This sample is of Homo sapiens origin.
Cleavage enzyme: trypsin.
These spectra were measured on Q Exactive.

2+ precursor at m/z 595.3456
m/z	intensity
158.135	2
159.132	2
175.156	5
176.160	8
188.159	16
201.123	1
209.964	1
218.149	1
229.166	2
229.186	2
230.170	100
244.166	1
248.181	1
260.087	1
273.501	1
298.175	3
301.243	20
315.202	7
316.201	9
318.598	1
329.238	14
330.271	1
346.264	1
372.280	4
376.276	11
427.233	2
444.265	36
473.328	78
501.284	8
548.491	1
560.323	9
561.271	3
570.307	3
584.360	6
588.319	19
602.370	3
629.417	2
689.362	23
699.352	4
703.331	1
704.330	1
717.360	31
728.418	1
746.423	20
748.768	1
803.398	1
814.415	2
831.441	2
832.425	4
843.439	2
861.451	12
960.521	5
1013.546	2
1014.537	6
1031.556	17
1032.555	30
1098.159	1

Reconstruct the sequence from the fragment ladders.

The precursor is at m/z 595.3456, its charge is 2+, and its neutral mass is 1188.677 Da.

y ions read from the C-terminal end; the starting point is water plus a proton (19.018):
y1 376.276: +357.258 = K(+229.16)
y2 473.328: +97.052 = P
y3 602.370: +129.042 = E
y5 746.423: +144.053 = maybe G + S; order not shown
y6 861.451: +115.028 = D
What is left from the last y ion to MH+: 328.23 = V with the terminal +229.16

We read the b series from the N-terminus, starting from a proton (1.007):
b1 329.238: +328.231 = V with the terminal +229.16
b2 444.265: +115.027 = D
b3 501.284: +57.019 = G
b4 588.319: +87.035 = S
b5 717.360: +129.041 = E
b6 814.415: +97.055 = P
Step from the final b ion to the whole peptide (MH+ - H2O): 357.26 = K(+229.16)

matched_peptide = (tmt)-VDGSEPK(tmt); calculated_mass = 1188.676 Da.

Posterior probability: 99%
Marked peaks: 230.17 is tag ion; 260.09 is internal DGS; 301.24 is a1; 329.24 is b1; 376.28 is y1; 444.27 is b2; 473.33 is y2; 501.28 is b3; 560.32 is a4; 570.31 is b4-H2O; 584.36 is y3-H2O; 588.32 is b4; 602.37 is y3; 689.36 is a5; 699.35 is b5-H2O; 717.36 is b5; 728.42 is y5-H2O; 746.42 is y5; 814.42 is b6; 843.44 is y6-H2O; 861.45 is y6